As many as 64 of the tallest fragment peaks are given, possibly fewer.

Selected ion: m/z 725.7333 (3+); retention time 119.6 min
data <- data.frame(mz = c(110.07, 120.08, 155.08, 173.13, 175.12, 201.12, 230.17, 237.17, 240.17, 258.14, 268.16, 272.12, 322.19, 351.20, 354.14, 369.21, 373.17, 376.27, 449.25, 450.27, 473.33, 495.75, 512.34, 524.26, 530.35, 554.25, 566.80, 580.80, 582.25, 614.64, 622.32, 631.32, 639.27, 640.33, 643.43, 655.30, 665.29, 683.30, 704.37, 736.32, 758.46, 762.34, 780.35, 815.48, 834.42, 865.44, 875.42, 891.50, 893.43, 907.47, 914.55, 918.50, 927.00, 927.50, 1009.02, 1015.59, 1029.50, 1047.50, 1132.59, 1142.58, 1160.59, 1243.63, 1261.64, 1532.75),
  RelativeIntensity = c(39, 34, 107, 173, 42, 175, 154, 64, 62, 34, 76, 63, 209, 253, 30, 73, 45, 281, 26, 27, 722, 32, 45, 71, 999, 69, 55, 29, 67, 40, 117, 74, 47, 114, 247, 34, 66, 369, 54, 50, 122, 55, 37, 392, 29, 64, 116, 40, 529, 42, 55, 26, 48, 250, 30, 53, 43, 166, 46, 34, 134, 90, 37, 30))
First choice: SLEDHTPLPGITVGDIGPK[TMT6plex]
Match confidence: almost certain
Molecular formula: C94[13C]4H160N23[15N]O31; Explained intensity: 81%; Backbone bonds with an ion: 15 of 18; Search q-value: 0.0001
Matched peaks: 110.07 -> imm. H; 155.08 -> PG internal; 173.13 -> a(2); 201.12 -> b(2); 230.17 -> cleaved tag; 237.17 -> y(2)²⁺; 258.14 -> TVG internal; 268.16 -> LPG internal; 272.12 -> VGD internal; 354.14 -> DHT internal; 369.21 -> PGIT internal; 373.17 -> TVGD internal; 376.27 -> y(1); 449.25 -> HTPL internal; 473.33 -> y(2); 495.75 -> b(9)²⁺; 512.34 -> y(3)-H2O; 524.26 -> b(10)²⁺; 530.35 -> y(3); 554.25 -> a(5); 580.80 -> b(11)²⁺; 582.25 -> b(5); 622.32 -> b(12)-H2O²⁺; 631.32 -> b(12)²⁺; 643.43 -> y(4); 655.30 -> a(6); 665.29 -> b(6)-H2O; 683.30 -> b(6); 758.46 -> y(5); 762.34 -> b(7)-H2O; 780.35 -> b(7); 815.48 -> y(6); 865.44 -> a(8); 875.42 -> b(8)-H2O; 893.43 -> b(8); 914.55 -> y(7); 1015.59 -> y(8); 1029.50 -> b(10)-H2O; 1047.50 -> b(10); 1132.59 -> a(11); 1142.58 -> b(11)-H2O; 1160.59 -> b(11); 1243.63 -> b(12)-H2O; 1261.64 -> b(12); 1532.75 -> b(15)

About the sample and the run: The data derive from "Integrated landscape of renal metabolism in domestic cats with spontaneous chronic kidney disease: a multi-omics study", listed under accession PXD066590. In terms of species, the sample is from Felis catus. Sample details: material: kidney cortex. Protease used: trypsin. Run on Orbitrap Fusion Lumos.